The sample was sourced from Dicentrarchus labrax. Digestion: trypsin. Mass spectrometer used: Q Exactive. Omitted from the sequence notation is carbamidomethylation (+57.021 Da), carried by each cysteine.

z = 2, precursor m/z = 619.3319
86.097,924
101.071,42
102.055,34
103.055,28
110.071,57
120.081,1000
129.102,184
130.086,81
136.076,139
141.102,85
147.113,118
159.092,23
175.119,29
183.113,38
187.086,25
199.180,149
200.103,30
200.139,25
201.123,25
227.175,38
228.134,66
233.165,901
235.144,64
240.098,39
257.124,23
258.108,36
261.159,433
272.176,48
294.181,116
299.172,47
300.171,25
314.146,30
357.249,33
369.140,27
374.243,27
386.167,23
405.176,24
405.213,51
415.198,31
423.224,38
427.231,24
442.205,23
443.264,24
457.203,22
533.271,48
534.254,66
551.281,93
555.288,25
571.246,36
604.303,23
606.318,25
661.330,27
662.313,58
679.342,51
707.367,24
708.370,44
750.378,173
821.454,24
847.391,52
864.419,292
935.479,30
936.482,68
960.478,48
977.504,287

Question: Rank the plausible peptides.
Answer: {"FLLNAQQEFK": "99%"}

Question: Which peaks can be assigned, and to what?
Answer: immonium L/I 86.097; immonium Q 101.071; immonium E 102.055; immonium F 120.081; y1-H2O 129.102; y1-NH3 130.086; y1 147.113; internal LL-CO 199.180; internal AQ 200.103; internal LN-CO 200.139; internal LL 227.175; internal LN 228.134; a2 233.165; internal QE-H2O 240.098; internal QQ 257.124; internal QE 258.108; b2 261.159; y2 294.181; internal LNA 299.172; internal NAQ 314.146; b3 374.243; internal QQE 386.167; internal QEF 405.176; y3-H2O 405.213; y3 423.224; internal LNAQ 427.231; internal NAQQ 442.205; internal AQQE 457.203; y4-H2O 533.271; y4-NH3 534.254; y4 551.281; y5-H2O 661.330; y5-NH3 662.313; y5 679.342; y6 750.378; y7-NH3 847.391; y7 864.419; y8-NH3 960.478; y8 977.504